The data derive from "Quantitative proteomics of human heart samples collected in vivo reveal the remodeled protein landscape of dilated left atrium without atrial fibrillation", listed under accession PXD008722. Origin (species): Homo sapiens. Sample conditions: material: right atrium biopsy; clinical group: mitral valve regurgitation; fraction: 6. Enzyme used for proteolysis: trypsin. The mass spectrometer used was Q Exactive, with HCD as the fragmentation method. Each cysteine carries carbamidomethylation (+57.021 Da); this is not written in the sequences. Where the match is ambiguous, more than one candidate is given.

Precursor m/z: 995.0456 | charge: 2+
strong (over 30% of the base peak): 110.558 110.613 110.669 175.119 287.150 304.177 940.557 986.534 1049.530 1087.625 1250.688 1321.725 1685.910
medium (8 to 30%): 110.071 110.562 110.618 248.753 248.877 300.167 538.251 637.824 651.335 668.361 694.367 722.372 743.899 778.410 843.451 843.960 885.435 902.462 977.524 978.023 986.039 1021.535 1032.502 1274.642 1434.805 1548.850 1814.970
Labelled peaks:
  175.119 y1 +R
  940.557 y9
  1087.625 y10 +F
  1250.688 y11 +Y
  1321.725 y12 +A
  1434.805 y13 +I
  1548.850 y14 +N
  1685.910 y15 +H
  843.451 y15++
  304.177 b2 +FR
  668.361 b5 +HNI
  902.462 b7 +AY
  1049.530 b8 +F
  1274.642 b10 +PQ
  637.824 b10++
  694.367 b11++ +I
  743.899 b12++ +V
  1814.970 b16
  300.167 y3-NH3
  287.150 b2-NH3
  538.251 b4-NH3
  651.335 b5-NH3
  722.372 b6-NH3
  885.435 b7-NH3
  1032.502 b8-NH3
  778.410 b13-H2O++
  1021.535 a8
  986.039 prec-H2O++
  986.534 prec-NH3++
  110.071 imm H
  843.960 y15++ M+1
Ranking:
* FRHNIAYFPQIVSVAAR	0.99
Modifications: none
Monoisotopic mass: 1988.0744 Da
Mass error: +1.1 ppm
Explained intensity: 72%
Bonds covered: 11 of 16
Protein's organism: Homo sapiens
Measured neutral mass: 1988.077 Da
Residues whose order the peaks leave open: F1-R2, P9-Q10, S13-A16